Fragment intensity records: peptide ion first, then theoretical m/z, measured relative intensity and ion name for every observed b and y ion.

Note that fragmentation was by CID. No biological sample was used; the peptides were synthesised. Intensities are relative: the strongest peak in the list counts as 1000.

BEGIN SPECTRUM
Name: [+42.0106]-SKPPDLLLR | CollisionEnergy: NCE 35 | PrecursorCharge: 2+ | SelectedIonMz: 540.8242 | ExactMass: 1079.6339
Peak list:
	(258.145, 30) b2
	(355.198, 20) b3
	(363.729, 20) y6++
	(401.287, 10) y3
	(412.255, 800) y7++
	(476.303, 120) y8++
	(514.371, 90) y4
	(567.277, 50) b5
	(629.398, 10) y5
	(726.451, 140) y6
	(823.504, 1000) y7
END SPECTRUM

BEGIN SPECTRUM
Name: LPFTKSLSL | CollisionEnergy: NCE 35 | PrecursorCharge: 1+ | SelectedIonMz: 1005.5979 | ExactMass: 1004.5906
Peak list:
	(358.213, 40) b3
	(459.260, 90) b4
	(547.345, 90) y5
	(587.355, 380) b5
	(648.393, 220) y6
	(674.387, 180) b6
	(787.471, 950) b7
	(795.461, 90) y7
	(874.503, 1000) b8
	(892.514, 140) y8
END SPECTRUM

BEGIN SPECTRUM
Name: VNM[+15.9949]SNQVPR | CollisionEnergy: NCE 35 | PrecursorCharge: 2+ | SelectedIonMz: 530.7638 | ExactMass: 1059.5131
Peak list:
	(175.119, 50) y1
	(214.119, 80) b2
	(272.172, 1000) y2
	(361.154, 80) b3
	(371.240, 240) y3
	(424.208, 210) y7++
	(448.186, 30) b4
	(481.230, 290) y8++
	(499.299, 210) y4
	(562.229, 40) b5
	(613.342, 120) y5
	(690.288, 100) b6
	(700.374, 360) y6
	(789.356, 390) b7
	(847.409, 280) y7
	(886.409, 20) b8
END SPECTRUM

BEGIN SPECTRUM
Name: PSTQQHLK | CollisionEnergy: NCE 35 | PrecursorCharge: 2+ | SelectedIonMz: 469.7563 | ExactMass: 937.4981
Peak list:
	(147.113, 235) y1
	(185.092, 274) b2
	(260.197, 373) y2
	(286.140, 98) b3
	(327.190, 59) y5++
	(340.162, 294) b6++
	(377.714, 373) y6++
	(396.704, 392) b7++
	(397.256, 353) y3
	(414.198, 177) b4
	(421.230, 706) y7++
	(525.314, 392) y4
	(542.257, 157) b5
	(653.373, 451) y5
	(679.316, 686) b6
	(754.421, 1000) y6
	(792.400, 843) b7
	(841.453, 627) y7
END SPECTRUM

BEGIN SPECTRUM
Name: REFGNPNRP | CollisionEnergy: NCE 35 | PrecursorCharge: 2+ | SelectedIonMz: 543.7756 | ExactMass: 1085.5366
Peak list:
	(286.151, 65) b2
	(351.172, 129) b6++
	(386.215, 129) y3
	(433.219, 161) b3
	(465.725, 581) y8++
	(483.267, 97) y4
	(486.244, 1000) b8++
	(604.284, 452) b5
	(801.400, 161) y7
	(815.379, 161) b7
	(930.443, 32) y8
END SPECTRUM

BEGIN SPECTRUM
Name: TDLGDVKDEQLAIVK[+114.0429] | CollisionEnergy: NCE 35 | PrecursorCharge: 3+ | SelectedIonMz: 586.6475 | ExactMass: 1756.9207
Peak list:
	(217.082, 200) b2
	(261.156, 700) y1
	(329.218, 20) y5++
	(330.166, 120) b3
	(360.224, 710) y2
	(387.187, 30) b4
	(393.248, 10) y6++
	(422.706, 10) b8++
	(457.769, 20) y7++
	(473.308, 410) y3
	(487.227, 40) b9++
	(502.214, 110) b5
	(515.282, 40) y8++
	(544.345, 380) y4
	(551.257, 180) b10++
	(579.330, 20) y9++
	(601.283, 140) b6
	(607.799, 290) b11++
	(628.864, 130) y10++
	(643.317, 590) b12++
	(657.429, 210) y5
	(686.378, 130) y11++
	(699.859, 490) b13++
	(714.888, 710) y12++
	(729.378, 40) b7
	(749.393, 250) b14++
	(771.430, 1000) y13++
	(785.488, 40) y6
	(828.944, 90) y14++
	(844.405, 10) b8
	(973.447, 20) b9
	(1101.506, 40) b10
	(1157.652, 20) y9
	(1285.627, 30) b12
END SPECTRUM

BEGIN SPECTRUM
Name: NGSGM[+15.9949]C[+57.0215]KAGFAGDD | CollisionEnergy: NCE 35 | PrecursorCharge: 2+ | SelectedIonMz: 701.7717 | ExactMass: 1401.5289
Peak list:
	(249.072, 90) y2
	(259.104, 10) b3
	(306.093, 100) y3
	(377.130, 240) y4
	(390.680, 10) y8++
	(411.665, 60) b8++
	(440.176, 40) b9++
	(463.161, 120) b5
	(470.695, 20) y9++
	(513.710, 50) b10++
	(524.199, 110) y5
	(544.213, 40) y10++
	(549.229, 90) b11++
	(572.724, 50) y11++
	(577.740, 70) b12++
	(581.220, 100) y6
	(616.240, 230) y12++
	(623.191, 110) b6
	(635.253, 1000) b13++
	(644.750, 340) y13++
	(652.257, 210) y7
	(751.286, 100) b7
	(780.352, 150) y8
	(822.323, 140) b8
	(879.345, 90) b9
	(940.383, 160) y9
	(1026.413, 290) b10
	(1087.418, 80) y10
	(1097.450, 140) b11
	(1144.440, 190) y11
	(1154.472, 30) b12
	(1231.472, 40) y12
END SPECTRUM